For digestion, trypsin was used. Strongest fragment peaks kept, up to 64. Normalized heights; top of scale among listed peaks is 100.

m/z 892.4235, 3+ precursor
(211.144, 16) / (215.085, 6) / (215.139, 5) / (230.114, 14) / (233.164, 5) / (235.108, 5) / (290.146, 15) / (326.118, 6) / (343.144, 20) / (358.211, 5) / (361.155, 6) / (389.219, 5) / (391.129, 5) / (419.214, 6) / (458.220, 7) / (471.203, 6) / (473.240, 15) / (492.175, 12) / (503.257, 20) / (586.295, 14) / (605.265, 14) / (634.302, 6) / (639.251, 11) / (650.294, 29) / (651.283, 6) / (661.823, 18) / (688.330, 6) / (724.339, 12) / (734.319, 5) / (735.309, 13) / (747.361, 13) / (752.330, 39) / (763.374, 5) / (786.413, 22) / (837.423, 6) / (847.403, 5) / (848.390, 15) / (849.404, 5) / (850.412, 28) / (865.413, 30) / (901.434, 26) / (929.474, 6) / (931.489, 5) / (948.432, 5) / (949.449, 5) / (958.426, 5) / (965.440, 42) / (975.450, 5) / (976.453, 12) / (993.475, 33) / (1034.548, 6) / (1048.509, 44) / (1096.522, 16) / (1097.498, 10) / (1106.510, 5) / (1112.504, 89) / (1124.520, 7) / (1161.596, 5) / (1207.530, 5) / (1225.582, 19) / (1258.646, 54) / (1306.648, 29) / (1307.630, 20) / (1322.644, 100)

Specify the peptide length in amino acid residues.
Its length is 22 residues.

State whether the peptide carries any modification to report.
Yes. Modification(s): oxidation on M5 and oxidation on M18.

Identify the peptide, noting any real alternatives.
ITNEM[Oxidation]FIQMTQPIFDSLM[Oxidation]NVDR [high, 99%]

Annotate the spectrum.
1322.644 y11 | 1112.504 y9 | 1258.646 y11-CH4SO | 1048.509 y9-CH4SO | 965.440 y8 | 752.330 b6 | 993.475 b8 | 865.413 b7 | 650.294 y5 | 850.412 y7 | 901.434 y8-CH4SO | 786.413 y7-CH4SO | 503.257 y4 | 343.144 internal QMT-H2O | 661.823 y11 2+ | 211.144 internal PI | 1096.522 a9 | 290.146 y2 | 473.240 internal PIFD | 848.390 b7-NH3 | 605.265 b5 | 230.114 internal TQ | 586.295 y5-CH4SO | 735.309 b6-NH3 | 724.339 a6 | 492.175 internal TNEM[Oxidation] | 976.453 b8-NH3 | 1124.520 b9 | 458.220 b4 | 837.423 a7 | 361.155 internal QMT | 929.474 b8-CH4SO | 688.330 b6-CH4SO | 847.403 b7-H2O | 389.219 y3 | 763.374 y6 | 734.319 b6-H2O | 1106.510 b9-H2O | 1161.596 y10-CH4SO | 975.450 b8-H2O | 391.129 internal NEM[Oxidation] | 215.139 b2 | 358.211 internal PIF

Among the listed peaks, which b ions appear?
b2, b4, b5, b6, b7, b8 and b9.

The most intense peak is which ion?
That's y11 at m/z 1322.644, in other words the last 11 residues (PIFDSLMNVDR), charge 1+.